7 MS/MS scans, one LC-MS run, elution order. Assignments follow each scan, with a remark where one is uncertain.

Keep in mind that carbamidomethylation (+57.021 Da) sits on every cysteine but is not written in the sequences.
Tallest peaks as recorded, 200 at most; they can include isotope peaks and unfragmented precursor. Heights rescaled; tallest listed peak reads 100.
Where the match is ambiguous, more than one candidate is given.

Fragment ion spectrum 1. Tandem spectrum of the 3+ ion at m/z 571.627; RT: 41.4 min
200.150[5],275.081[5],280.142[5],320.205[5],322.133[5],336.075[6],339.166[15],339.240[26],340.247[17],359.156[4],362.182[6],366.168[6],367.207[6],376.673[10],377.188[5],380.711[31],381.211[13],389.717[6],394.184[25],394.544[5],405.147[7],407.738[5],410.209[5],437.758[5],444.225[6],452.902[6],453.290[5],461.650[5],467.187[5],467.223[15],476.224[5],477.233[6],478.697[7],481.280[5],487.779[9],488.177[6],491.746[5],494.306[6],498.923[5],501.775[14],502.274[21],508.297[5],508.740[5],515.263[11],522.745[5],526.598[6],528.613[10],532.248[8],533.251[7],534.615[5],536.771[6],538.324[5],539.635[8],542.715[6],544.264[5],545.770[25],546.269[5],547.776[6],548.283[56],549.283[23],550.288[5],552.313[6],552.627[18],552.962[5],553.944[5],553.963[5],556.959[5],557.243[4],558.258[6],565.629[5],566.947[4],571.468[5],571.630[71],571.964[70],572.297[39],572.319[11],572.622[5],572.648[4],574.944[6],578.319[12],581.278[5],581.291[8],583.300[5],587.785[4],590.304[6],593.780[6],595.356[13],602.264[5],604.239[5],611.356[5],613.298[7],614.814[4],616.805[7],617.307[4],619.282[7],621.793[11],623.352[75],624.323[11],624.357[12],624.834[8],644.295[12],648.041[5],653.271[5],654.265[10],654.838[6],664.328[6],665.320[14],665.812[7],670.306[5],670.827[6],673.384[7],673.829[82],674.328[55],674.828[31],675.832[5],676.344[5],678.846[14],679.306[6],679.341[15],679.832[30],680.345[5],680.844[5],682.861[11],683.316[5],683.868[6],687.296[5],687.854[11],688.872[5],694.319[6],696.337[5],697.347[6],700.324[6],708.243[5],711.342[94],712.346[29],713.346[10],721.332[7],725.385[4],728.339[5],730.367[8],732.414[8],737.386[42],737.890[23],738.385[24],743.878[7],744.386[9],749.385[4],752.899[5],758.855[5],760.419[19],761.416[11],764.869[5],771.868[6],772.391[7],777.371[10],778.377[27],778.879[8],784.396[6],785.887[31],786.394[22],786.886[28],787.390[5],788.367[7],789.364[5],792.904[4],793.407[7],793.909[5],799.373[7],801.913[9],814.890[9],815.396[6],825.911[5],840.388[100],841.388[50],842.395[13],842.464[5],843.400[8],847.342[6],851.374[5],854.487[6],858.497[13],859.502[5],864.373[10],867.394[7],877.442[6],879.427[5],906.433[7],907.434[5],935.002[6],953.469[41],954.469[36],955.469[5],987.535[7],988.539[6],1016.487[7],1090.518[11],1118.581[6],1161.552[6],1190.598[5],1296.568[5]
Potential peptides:
* GIT(-h2o)INAAHIEYSTANR [strong, 85%]
Explained intensity: 50% | Backbone bonds with an ion: 10 of 15 | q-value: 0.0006 | Residues the ladder does not order: I2-T3, S12-R16
Ions assigned: 280.142 int AAH, 380.711 b8++, 381.211 b8++ isotope, 394.184 int NAAH, 444.225 y4-NH3, 477.233 y8++, 481.280 b5, 501.775 b10++, 536.771 y9-H2O++, 545.770 y9++, 546.269 y9++ isotope, 548.283 y5, 549.283 y5 isotope, 550.288 y5 2nd isotope, 552.313 b6, 552.627 y15+++, 552.962 y15+++ isotope, 565.629 prec-H2O+++, 571.630 prec+++, 571.964 prec+++ isotope, 572.297 prec+++ 2nd isotope, 581.291 y10++, 583.300 b11++, 595.356 a7, 616.805 y11++, 617.307 y11++ isotope, 623.352 b7, 624.357 b7 isotope, 665.320 y12-NH3++, 673.829 y12++, 674.328 y12++ isotope, 674.828 y12++ 2nd isotope, 694.319 y6-NH3, 711.342 y6, 712.346 y6 isotope, 713.346 y6 2nd isotope, 730.367 y13++, 732.414 a8, 760.419 b8, 761.416 b8 isotope, 840.388 y7, 841.388 y7 isotope, 842.395 y7 2nd isotope, 843.400 y7 3rd isotope, 953.469 y8, 954.469 y8 isotope, 955.469 y8 2nd isotope, 1090.518 y9, 1161.552 y10

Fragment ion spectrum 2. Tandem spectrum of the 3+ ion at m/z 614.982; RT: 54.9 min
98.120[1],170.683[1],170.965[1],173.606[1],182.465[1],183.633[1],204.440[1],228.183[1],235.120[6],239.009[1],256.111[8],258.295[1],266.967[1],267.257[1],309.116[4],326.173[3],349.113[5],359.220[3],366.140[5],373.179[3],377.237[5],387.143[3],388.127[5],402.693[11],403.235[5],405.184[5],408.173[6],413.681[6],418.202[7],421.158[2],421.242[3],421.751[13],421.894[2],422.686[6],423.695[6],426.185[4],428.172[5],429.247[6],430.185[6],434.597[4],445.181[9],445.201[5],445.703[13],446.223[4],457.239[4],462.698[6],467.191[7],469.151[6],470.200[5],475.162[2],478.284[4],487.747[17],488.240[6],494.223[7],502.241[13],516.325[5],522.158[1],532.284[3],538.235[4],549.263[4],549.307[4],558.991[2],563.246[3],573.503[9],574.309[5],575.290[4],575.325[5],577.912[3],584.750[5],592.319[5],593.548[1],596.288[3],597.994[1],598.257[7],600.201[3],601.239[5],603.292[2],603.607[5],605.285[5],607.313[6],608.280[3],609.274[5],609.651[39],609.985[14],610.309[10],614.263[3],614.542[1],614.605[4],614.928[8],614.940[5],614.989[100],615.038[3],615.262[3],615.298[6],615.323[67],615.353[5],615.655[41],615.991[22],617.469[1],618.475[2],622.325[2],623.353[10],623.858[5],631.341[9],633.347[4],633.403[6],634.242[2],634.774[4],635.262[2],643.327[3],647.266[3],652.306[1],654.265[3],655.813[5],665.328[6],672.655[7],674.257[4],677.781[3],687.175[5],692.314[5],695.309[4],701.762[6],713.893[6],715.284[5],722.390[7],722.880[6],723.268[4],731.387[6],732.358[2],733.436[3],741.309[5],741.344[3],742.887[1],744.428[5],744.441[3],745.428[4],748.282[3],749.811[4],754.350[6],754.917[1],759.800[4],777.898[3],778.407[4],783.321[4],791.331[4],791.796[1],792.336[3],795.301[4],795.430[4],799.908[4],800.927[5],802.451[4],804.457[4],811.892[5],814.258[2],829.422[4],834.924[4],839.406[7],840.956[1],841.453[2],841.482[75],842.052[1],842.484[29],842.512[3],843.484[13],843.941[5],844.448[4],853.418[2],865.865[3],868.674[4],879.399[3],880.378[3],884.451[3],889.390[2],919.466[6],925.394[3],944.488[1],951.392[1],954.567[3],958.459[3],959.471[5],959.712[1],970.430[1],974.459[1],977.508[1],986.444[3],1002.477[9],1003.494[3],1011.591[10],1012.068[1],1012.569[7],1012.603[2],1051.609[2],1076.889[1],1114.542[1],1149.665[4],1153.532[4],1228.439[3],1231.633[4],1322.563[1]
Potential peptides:
* GT(-h2o)NQQSPHGIPIDLLDR [moderate, 75%]
* GTNQQS(-h2o)PHGIPIDLLDR [very weak, 10%]
The doubt is over which residue is modified.
Ions assigned under the best match: 326.173 int PID, 366.140 b4-NH3, 403.235 y3, 408.173 b8-NH3++, 421.242 y7++, 445.201 b9++, 598.257 b6, 614.989 prec+++, 623.353 y11++, 623.858 y11++ isotope, 631.341 y5, 655.813 b13-NH3++, 695.309 b7, 722.390 y13-NH3++, 744.428 y6, 745.428 y6 isotope, 834.924 b16++, 841.482 y7, 842.484 y7 isotope, 843.484 y7 2nd isotope, 889.390 b9, 954.567 y8, 1002.477 b10, 1011.591 y9, 1012.603 y9 isotope

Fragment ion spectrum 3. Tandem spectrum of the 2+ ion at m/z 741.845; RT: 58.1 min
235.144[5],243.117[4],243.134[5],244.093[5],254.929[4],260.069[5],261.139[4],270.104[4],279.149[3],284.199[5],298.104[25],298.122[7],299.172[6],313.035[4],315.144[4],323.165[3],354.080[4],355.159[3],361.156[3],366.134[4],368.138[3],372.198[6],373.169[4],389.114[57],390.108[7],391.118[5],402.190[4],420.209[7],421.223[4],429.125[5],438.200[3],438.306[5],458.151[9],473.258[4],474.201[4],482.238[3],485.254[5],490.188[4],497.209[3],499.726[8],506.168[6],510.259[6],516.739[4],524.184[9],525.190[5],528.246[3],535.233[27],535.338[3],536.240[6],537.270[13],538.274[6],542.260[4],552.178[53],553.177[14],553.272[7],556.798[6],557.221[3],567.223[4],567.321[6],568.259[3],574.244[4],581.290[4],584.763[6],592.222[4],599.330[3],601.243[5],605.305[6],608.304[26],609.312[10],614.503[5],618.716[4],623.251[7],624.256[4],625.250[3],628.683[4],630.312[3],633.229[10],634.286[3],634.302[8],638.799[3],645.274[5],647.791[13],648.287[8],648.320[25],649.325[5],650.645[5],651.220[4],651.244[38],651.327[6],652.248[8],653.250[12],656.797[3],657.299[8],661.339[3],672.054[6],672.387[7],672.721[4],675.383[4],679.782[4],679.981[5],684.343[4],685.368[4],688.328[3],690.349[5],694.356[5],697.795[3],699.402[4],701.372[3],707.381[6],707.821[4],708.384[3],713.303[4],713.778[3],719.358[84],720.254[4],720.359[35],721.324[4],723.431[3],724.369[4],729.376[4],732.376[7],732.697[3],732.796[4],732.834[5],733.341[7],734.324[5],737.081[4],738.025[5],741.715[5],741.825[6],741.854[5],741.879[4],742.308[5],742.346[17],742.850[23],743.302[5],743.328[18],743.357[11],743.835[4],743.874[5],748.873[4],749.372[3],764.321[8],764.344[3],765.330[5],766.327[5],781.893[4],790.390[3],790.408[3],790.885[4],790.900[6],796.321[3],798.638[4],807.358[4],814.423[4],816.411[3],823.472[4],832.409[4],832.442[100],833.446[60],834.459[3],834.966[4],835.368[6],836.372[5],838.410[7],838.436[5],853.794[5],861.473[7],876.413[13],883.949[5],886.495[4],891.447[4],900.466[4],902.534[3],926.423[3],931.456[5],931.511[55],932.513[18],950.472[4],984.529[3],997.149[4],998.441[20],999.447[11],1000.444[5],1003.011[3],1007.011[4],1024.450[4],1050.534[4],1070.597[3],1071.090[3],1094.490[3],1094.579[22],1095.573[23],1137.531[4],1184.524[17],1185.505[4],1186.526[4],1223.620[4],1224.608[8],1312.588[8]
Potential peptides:
* (fo)-ACEYVIALDGDTK [strong, 90%]
Explained intensity: 45% | Backbone bonds with an ion: 8 of 12 | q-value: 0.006 | Residues the ladder does not order: A1-C2, G10-K13
Ions assigned: 260.069 b2, 284.199 int VIA, 389.114 b3, 420.209 y4, 524.184 a4, 525.190 a4 isotope, 535.233 y5, 536.240 y5 isotope, 552.178 b4, 553.177 b4 isotope, 623.251 a5, 624.256 a5 isotope, 630.312 y6-H2O, 633.229 b5-H2O, 648.320 y6, 649.325 y6 isotope, 651.244 b5, 652.248 b5 isotope, 719.358 y7, 720.359 y7 isotope, 732.834 prec-H2O++, 733.341 prec-H2O++ isotope, 764.321 b6, 765.330 b6 isotope, 766.327 b6 2nd isotope, 814.423 y8-H2O, 832.442 y8, 833.446 y8 isotope, 835.368 b7, 836.372 b7 isotope, 931.511 y9, 932.513 y9 isotope, 1094.579 y10, 1095.573 y10 isotope, 1223.620 y11

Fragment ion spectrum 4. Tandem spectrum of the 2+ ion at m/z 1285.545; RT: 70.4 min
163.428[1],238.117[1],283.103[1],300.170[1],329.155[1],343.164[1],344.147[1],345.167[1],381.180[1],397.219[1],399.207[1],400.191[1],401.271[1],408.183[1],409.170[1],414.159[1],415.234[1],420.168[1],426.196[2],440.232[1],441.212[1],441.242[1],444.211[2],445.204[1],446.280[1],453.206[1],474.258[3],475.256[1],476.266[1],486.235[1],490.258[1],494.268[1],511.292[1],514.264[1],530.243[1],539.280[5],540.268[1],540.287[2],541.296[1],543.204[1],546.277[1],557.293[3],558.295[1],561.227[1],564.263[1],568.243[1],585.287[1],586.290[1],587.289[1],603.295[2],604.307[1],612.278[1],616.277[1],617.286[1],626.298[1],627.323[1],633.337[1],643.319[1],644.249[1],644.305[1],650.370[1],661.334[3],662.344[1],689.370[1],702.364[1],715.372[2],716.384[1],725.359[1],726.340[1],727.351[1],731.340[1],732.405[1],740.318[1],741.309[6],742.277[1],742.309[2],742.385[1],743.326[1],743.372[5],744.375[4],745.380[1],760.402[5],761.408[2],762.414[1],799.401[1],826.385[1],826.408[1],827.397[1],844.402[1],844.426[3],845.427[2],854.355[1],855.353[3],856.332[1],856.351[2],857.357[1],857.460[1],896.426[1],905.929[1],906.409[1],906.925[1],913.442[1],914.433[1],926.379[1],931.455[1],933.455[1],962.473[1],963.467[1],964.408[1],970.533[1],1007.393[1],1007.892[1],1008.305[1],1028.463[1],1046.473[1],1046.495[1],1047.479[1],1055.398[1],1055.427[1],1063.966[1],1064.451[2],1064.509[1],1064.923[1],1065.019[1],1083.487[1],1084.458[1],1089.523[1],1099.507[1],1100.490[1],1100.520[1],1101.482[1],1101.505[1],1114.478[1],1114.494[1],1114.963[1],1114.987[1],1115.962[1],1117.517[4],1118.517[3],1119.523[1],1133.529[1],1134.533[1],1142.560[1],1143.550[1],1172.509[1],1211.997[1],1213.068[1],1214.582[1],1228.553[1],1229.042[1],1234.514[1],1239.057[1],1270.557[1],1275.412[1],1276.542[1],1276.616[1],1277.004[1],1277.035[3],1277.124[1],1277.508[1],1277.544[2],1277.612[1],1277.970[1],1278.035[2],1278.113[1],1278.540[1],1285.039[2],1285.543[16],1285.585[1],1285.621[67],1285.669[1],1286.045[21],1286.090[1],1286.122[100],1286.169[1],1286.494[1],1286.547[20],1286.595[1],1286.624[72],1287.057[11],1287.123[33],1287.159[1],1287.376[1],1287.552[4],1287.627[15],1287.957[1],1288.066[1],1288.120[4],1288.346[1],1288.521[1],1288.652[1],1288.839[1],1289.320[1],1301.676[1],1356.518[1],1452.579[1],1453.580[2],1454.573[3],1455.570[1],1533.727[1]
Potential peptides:
* DNLTLWTSDAPDADETNPTDEH(ox)P [very weak, 15%]
* DNLTLWTSDAPDADETNP(ox)TDEHP [very weak, 10%]
* DNLTLWTSDAPDADETNPTDEHP(ox) [very weak, 10%]
The doubt is over which residue is modified.
Ions assigned under the best match: 343.164 b3, 426.196 b4-H2O, 444.211 b4, 539.280 b5-H2O, 540.268 b5-NH3, 540.287 b5-H2O isotope, 541.296 b5-H2O 2nd isotope, 557.293 b5, 558.295 b5 isotope, 725.359 b6-H2O, 726.340 b6-NH3, 743.372 b6, 744.375 b6 isotope, 745.380 b6 2nd isotope, 826.408 b7-H2O, 827.397 b7-NH3, 844.426 b7, 845.427 b7 isotope, 913.442 b8-H2O, 914.433 b8-NH3, 926.379 y8, 931.455 b8, 1007.393 y18++, 1007.892 y18++ isotope, 1028.463 b9-H2O, 1046.473 b9, 1047.479 b9 isotope, 1055.427 y9, 1063.966 y19++, 1089.523 a10, 1099.507 b10-H2O, 1100.490 b10-NH3, 1100.520 b10-H2O isotope, 1114.478 y20++, 1114.987 y20++ isotope, 1117.517 b10, 1118.517 b10 isotope, 1119.523 b10 2nd isotope, 1214.582 b11, 1276.542 prec-H2O++, 1277.035 prec-NH3++, 1277.544 prec-NH3++ isotope, 1278.035 prec-NH3++ 2nd isotope, 1278.540 prec-NH3++ 3rd isotope, 1285.543 prec++, 1356.518 y12, 1453.580 y13, 1454.573 y13 isotope, 1455.570 y13 2nd isotope

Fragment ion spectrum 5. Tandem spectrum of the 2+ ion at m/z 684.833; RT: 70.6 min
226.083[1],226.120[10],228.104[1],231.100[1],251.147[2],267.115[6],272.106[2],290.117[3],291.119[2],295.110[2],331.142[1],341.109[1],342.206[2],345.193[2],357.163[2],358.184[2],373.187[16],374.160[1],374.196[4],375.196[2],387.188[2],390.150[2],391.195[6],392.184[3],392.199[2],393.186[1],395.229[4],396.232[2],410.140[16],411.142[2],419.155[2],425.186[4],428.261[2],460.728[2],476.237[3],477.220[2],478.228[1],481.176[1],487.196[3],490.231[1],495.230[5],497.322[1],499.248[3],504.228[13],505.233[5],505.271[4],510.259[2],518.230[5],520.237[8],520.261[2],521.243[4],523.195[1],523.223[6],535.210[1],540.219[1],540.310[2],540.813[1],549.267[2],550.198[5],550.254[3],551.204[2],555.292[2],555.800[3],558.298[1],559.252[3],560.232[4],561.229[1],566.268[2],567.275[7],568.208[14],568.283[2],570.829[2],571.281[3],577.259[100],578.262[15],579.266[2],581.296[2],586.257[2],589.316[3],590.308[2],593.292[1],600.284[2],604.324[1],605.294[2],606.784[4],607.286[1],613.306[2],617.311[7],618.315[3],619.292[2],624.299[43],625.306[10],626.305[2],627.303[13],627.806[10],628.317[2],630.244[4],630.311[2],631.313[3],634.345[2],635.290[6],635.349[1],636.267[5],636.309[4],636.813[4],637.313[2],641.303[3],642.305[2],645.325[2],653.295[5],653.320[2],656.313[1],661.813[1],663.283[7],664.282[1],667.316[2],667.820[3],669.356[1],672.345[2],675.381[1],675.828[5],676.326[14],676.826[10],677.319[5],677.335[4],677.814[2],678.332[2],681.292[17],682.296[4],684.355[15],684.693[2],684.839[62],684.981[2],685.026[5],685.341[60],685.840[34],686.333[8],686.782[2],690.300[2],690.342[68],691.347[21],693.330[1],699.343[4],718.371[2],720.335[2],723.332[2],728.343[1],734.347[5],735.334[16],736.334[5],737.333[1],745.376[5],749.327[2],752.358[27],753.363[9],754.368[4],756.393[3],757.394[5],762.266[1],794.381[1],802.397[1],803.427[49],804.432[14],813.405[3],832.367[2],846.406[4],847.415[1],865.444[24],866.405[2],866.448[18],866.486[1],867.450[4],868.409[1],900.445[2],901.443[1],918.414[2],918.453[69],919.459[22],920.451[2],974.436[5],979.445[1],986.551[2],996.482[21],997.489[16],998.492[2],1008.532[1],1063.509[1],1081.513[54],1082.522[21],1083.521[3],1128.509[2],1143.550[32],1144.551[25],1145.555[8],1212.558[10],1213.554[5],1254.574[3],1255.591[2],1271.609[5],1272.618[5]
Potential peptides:
* PQFMLQGGDFTK [very strong, 99%]
Explained intensity: 42% | Backbone bonds with an ion: 9 of 11 | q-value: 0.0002 | Residues the ladder does not order: F10-K12
Ions assigned: 226.120 b2, 345.193 a3, 373.187 b3, 392.199 int FML, 395.229 y3, 396.232 y3 isotope, 487.196 b4-NH3, 490.231 y9-NH3++, 504.228 b4, 505.233 b4 isotope, 510.259 y4, 520.261 int QFML, 549.267 y5-H2O, 550.254 y5-NH3, 567.275 y5, 568.283 y5 isotope, 589.316 a5, 600.284 b5-NH3, 617.311 b5, 618.315 b5 isotope, 624.299 y6, 625.306 y6 isotope, 626.305 y6 2nd isotope, 627.303 y11-H2O++, 627.806 y11-H2O++ isotope, 636.309 y11++, 636.813 y11++ isotope, 637.313 y11++ 2nd isotope, 675.828 prec-H2O++, 676.326 prec-NH3++, 676.826 prec-NH3++ isotope, 684.839 prec++, 685.341 prec++ isotope, 685.840 prec++ 2nd isotope, 728.343 b6-NH3, 734.347 y7-H2O, 735.334 y7-NH3, 736.334 y7-NH3 isotope, 737.333 y7-NH3 2nd isotope, 745.376 b6, 752.358 y7, 753.363 y7 isotope, 754.368 y7 2nd isotope, 802.397 b7, 865.444 y8, 866.448 y8 isotope, 867.450 y8 2nd isotope, 974.436 b9, 996.482 y9, 997.489 y9 isotope, 998.492 y9 2nd isotope, 1143.550 y10, 1144.551 y10 isotope, 1145.555 y10 2nd isotope, 1254.574 y11-NH3, 1271.609 y11, 1272.618 y11 isotope

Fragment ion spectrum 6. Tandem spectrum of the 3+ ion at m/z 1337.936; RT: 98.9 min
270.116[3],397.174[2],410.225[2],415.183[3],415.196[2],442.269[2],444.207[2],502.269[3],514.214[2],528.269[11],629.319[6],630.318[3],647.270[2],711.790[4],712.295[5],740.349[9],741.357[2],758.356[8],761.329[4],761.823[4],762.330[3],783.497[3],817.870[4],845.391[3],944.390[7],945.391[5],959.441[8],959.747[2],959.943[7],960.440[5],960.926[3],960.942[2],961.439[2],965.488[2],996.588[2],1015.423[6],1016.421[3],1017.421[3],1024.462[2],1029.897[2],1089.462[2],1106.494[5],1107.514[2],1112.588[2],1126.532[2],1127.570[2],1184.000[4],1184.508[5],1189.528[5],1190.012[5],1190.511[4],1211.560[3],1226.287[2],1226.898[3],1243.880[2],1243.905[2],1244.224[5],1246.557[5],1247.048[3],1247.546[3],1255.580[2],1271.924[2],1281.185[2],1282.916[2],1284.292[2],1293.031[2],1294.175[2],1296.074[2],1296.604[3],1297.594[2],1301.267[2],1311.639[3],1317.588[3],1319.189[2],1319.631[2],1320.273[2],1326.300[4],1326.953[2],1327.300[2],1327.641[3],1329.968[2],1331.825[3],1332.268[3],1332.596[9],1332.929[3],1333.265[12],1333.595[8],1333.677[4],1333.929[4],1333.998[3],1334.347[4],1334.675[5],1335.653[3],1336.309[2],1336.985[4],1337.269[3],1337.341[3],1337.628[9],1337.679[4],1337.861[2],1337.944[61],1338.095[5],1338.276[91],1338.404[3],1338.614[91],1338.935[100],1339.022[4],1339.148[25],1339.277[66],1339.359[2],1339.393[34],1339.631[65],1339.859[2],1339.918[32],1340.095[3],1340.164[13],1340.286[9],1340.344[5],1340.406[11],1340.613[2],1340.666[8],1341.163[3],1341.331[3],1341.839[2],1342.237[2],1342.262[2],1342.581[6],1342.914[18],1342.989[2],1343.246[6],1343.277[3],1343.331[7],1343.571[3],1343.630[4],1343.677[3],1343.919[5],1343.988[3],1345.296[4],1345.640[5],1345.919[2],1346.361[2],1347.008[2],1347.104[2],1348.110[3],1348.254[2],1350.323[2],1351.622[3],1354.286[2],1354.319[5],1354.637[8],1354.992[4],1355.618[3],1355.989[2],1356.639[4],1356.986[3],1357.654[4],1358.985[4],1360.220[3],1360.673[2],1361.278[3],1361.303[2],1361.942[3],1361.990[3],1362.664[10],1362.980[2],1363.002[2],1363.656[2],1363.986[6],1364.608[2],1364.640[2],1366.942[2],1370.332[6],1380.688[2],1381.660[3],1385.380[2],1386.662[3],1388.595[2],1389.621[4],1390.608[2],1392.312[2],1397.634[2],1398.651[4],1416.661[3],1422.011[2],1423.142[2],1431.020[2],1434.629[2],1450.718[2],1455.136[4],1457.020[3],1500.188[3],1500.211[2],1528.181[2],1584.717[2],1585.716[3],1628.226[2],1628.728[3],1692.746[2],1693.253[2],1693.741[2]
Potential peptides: unknown

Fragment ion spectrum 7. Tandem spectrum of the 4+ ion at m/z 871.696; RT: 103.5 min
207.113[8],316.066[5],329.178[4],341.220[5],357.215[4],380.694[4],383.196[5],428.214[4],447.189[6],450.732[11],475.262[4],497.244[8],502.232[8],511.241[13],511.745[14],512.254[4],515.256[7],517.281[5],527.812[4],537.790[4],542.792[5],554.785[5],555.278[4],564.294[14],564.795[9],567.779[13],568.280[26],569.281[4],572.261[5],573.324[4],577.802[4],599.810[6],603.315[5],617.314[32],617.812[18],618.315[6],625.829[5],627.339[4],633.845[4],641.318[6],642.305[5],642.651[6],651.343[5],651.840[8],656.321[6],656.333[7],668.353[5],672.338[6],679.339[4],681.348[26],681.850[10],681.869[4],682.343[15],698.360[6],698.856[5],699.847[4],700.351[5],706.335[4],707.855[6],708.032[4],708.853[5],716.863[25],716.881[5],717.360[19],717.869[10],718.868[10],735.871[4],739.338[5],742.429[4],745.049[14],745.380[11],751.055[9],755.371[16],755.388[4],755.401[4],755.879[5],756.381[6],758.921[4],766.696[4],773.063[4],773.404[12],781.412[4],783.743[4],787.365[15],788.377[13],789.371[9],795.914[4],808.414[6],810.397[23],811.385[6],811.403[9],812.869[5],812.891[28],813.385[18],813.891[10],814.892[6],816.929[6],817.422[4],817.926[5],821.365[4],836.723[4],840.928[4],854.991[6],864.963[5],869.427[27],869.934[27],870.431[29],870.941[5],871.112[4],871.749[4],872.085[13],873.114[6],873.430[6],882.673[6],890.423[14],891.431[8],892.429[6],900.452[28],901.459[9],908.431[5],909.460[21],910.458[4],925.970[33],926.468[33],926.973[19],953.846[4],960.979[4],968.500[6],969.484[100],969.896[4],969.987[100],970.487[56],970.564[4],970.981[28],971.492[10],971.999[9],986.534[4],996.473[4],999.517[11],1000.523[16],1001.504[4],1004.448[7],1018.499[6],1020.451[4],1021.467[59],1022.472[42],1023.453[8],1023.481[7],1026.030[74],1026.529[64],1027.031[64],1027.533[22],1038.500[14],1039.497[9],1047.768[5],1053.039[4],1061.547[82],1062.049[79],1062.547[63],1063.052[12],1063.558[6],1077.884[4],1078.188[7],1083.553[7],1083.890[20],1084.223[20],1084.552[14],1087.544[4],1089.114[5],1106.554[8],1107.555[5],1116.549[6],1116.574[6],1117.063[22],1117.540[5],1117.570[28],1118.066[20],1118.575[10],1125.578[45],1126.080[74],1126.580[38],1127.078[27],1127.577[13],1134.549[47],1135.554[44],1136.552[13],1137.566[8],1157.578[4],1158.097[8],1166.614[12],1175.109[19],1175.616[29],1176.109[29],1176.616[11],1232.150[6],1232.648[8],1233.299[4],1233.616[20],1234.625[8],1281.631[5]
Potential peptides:
* FSPDKVDTMIVQAISLLDDLDKEVNNYIMR with an M+1 precursor [very strong, 99%]
Explained intensity: 77% | Backbone bonds with an ion: 18 of 29 | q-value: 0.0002 | Residues the ladder does not order: F1-S2, P3-D4, K5-T8, D19-L20, N25-R30
Ions assigned: 207.113 a2, 341.220 int IVQ, 357.215 int LDK, 428.214 int SPDK, 447.189 b4, 502.232 b9-H2O++, 511.241 b9++, 511.745 b9++ isotope, 555.278 int PDKVD, 564.294 y4-H2O, 567.779 b10++, 568.280 b10++ isotope, 617.314 b11++, 617.812 b11++ isotope, 618.315 b11++ 2nd isotope, 641.318 y10++, 656.333 b6-H2O, 672.338 b12-H2O++, 681.348 b12++, 681.850 b12++ isotope, 707.855 b13-H2O++, 708.032 y18+++, 716.863 b13++, 717.360 b13++ isotope, 717.869 b13++ 2nd isotope, 755.371 y12++, 755.879 y12++ isotope, 756.381 y12++ 2nd isotope, 773.404 b14++, 783.743 y20+++, 808.414 b15-NH3++, 810.397 y6, 811.403 y6 isotope, 812.891 y13++, 813.385 y13++ isotope, 813.891 y13++ 2nd isotope, 816.929 b15++, 869.427 y14++, 869.934 y14++ isotope, 870.431 y14++ 2nd isotope, 890.423 b8, 891.431 b8 isotope, 892.429 b8 2nd isotope, 909.460 y7, 910.458 y7 isotope, 925.970 y15++, 926.468 y15++ isotope, 926.973 y15++ 2nd isotope, 960.979 y16-NH3++, 969.484 y16++, 969.987 y16++ isotope, 970.487 y16++ 2nd isotope, 970.981 y16++ 3rd isotope, 1004.448 b9-NH3, 1021.467 b9, 1022.472 b9 isotope, 1023.481 b9 2nd isotope, 1026.030 y17++, 1026.529 y17++ isotope, 1027.031 y17++ 2nd isotope, 1027.533 y17++ 3rd isotope, 1038.500 y8, 1039.497 y8 isotope, 1053.039 y18-NH3++, 1061.547 y18++, 1062.049 y18++ isotope, 1062.547 y18++ 2nd isotope, 1063.052 y18++ 3rd isotope, 1083.553 y28+++, 1083.890 y28+++ isotope, 1084.223 y28+++ 2nd isotope, 1084.552 y28+++ 3rd isotope, 1106.554 a10, 1107.555 a10 isotope, 1116.549 b10-H2O, 1116.574 y19-H2O++, 1117.063 y19-NH3++, 1117.570 y19-NH3++ isotope, 1118.066 y19-NH3++ 2nd isotope, 1118.575 y19-NH3++ 3rd isotope, 1125.578 y19++, 1126.080 y19++ isotope, 1126.580 y19++ 2nd isotope, 1127.078 y19++ 3rd isotope, 1134.549 b10, 1135.554 b10 isotope, 1136.552 b10 2nd isotope, 1166.614 y9, 1175.109 y20++, 1175.616 y20++ isotope, 1176.109 y20++ 2nd isotope, 1176.616 y20++ 3rd isotope, 1233.616 b11, 1234.625 b11 isotope, 1281.631 y10

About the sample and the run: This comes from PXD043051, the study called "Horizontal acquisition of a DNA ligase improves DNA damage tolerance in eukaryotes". Sampled organism(s): Adineta vaga. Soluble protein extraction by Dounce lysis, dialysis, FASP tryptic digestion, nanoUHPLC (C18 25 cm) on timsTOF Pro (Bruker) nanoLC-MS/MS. Sample conditions: material: whole animal soluble protein extract. The digestion used trypsin. Instrument: timsTOF Pro.